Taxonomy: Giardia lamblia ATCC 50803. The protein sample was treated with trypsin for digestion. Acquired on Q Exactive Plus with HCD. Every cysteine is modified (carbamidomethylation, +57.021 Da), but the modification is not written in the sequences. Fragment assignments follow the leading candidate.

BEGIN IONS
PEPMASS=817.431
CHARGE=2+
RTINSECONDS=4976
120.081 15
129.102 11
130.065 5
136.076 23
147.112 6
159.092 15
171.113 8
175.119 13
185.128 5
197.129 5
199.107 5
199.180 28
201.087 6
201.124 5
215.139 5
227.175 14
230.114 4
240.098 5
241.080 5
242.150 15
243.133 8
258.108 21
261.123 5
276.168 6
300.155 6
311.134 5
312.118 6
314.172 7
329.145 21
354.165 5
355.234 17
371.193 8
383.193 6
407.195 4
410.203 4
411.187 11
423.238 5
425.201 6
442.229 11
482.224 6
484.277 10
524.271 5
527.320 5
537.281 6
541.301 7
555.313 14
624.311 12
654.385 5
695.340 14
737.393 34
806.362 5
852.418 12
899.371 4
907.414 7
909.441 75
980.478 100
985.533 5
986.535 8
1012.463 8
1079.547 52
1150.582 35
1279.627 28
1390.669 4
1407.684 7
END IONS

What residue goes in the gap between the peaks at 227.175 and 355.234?
gap=128.059; residue=glutamine (Q); residue mass=128.059

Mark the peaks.
* 120.081 = immonium F
* 171.113 = int. AV
* 175.119 = y1
* 199.180 = a2
* 201.087 = int. EA
* 201.124 = int. LS
* 227.175 = b2
* 230.114 = int. QE-CO
* 240.098 = int. QE-H2O
* 242.150 = int. LQ
* 258.108 = int. QE
* 276.168 = y2
* 300.155 = int. EAV
* 311.134 = int. QEA-H2O
* 329.145 = int. QEA
* 355.234 = b3
* 371.193 = int. LQE
* 423.238 = y3
* 442.229 = int. LQEA
* 484.277 = b4
* 527.320 = a5
* 537.281 = y4
* 555.313 = b5
* 624.311 = y5
* 654.385 = b6
* 695.340 = y13-H2O^2+
* 737.393 = y6
* 852.418 = y7
* 909.441 = y8
* 980.478 = y9
* 1079.547 = y10
* 1150.582 = y11
* 1279.627 = y12
* 1390.669 = y13-NH3
* 1407.684 = y13

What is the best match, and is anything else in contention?
LLQEAVAGDLSNFTR
Chance of being right: 0.99
Competing matches: n/a

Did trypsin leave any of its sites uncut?
Zero.

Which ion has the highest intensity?
m/z 980.478 is assigned as y9, that is, the last 9 residues (AGDLSNFTR), charge 1+.

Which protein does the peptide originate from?
glucose-6-phosphate dehydrogenase (NADP(+)) (GL50803_008682, A8BWM5, Giardia intestinalis), residues 432 to 446.

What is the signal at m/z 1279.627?
mz=1279.627; ion=y12; description=the last 12 residues (EAVAGDLSNFTR), charge 1+